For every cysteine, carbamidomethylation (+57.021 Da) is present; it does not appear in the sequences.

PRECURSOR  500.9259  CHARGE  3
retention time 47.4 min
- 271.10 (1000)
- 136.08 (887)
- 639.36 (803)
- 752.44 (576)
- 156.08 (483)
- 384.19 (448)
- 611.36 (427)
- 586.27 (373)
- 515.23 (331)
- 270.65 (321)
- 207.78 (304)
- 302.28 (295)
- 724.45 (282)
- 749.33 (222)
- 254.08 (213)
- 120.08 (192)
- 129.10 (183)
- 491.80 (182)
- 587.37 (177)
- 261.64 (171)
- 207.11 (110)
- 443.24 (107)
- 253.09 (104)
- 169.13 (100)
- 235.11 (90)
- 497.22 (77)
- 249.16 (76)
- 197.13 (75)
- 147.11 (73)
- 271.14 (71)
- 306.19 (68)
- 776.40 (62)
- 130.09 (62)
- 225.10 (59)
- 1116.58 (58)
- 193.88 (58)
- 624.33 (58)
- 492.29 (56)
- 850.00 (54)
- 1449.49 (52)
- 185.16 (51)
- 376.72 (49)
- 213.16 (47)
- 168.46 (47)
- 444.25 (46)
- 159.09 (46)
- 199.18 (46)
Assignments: 156.08: y1 +H; 271.10: y2 +D; 384.19: y3 +L; 515.23: y4 +M; 586.27: y5 +A; 749.33: y6 +Y; 443.24: b4; 270.65: b5^2+ +P; 639.36: b6 +V; 752.44: b7 +L; 376.72: b7^2+; 253.09: y2-H2O; 497.22: y4-H2O; 261.64: b5-H2O^2+; 611.36: a6; 724.45: a7; 169.13: internal PV-CO; 185.16: internal VL-CO; 197.13: internal PV; 207.11: internal YA-CO; 213.16: internal VL; 235.11: internal YA; 136.08: immonium Y
What it could be:
1) GRQTPVLYAMLDH 0.99
Mods: none
Monoisotopic mass: 1499.7555 Da
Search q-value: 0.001
Protein: Myelin protein P0 (MPZ, P25189)
Measured neutral mass: 1499.756 Da
Peptide ends: one end was not made by the enzyme
Order taken from the database: G1-T4

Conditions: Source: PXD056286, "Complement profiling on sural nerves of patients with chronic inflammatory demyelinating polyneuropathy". The sample was obtained from Homo sapiens. Sample conditions: material: sural nerve. Proteins were cut into peptides with trypsin. Recorded with HCD fragmentation (instrument: Q Exactive HF).